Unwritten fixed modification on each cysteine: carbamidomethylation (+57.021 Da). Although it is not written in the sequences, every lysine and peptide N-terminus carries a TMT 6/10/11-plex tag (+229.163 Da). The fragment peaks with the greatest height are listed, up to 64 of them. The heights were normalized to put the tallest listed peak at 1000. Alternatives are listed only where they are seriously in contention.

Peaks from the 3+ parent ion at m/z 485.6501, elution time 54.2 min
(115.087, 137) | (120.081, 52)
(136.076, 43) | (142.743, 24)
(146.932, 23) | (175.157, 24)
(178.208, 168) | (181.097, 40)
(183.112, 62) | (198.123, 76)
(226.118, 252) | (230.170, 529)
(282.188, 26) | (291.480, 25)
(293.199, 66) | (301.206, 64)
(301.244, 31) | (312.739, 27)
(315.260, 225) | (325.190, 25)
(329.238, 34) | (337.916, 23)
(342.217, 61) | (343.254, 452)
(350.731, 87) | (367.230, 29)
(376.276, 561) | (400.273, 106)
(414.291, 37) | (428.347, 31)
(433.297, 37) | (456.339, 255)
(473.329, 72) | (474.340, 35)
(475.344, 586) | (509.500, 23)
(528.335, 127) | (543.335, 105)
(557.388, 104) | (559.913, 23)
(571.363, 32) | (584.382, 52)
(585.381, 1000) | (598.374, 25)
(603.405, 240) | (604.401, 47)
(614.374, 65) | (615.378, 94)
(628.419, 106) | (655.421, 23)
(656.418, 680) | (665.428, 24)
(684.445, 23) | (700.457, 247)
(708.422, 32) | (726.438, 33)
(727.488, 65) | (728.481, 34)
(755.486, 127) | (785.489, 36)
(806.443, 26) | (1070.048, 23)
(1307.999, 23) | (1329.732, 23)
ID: ILEAVPQVK
Probability: 99%
Next best: none found
Elemental formula: C62[13C]8H121N13[15N]2O17 | Calculated monoisotopic mass: 1453.9274 Da | Mass error: +0.7 ppm | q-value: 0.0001 | Source protein: GMP reductase 1 (Gmpr, Q9DCZ1) | Protein positions: 116-124 | Species: Mus musculus | Neutral mass: 1453.928 Da
Fragment matches: int PQ-CO 198.123, int PQ 226.118, tag ion 230.170, a1 315.260, int VPQ 325.190, y4-NH3²⁺ 342.217, b1 343.254, y4²⁺ 350.731, y1 376.276, a2 428.347, b2 456.339, y2 475.344, a3 557.388, b3 585.381, y3 603.405, a4 628.419, b4 656.418, y4 700.457, a5 727.488, b5 755.486

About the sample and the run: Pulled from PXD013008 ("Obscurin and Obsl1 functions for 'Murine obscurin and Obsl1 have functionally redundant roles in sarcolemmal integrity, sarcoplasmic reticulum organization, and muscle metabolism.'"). The sample material stems from Mus musculus. Experimental condition: run type: fraction series; material: soleus muscle. For digestion, trypsin was used. Acquisition details: instrument LTQ Orbitrap Elite, fragmentation HCD.